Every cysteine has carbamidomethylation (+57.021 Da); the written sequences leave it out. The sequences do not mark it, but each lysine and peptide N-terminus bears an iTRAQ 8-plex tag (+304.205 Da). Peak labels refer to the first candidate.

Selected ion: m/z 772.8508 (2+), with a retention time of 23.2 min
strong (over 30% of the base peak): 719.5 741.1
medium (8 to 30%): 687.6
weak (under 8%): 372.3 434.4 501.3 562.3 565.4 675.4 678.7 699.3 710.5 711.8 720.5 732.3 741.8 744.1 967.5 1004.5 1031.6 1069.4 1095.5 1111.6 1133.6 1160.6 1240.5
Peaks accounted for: 710.5 is y(5); 675.4 is b(4)
Putative IDs: {"EGALCEENM(+31.99)R": 0.35, "something else": 0.65}
Measured neutral mass: 1543.687 Da

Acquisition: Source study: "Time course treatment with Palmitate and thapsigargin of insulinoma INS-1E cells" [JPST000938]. The analysed material came from Rattus rattus. Experimental condition: material: INS-1E insulinoma cells; strain: INS-1E. The protease used was trypsin. Spectra from LTQ Orbitrap Velos, fragmentation method CID. Expect fragment mass errors of up to 0.5 m/z.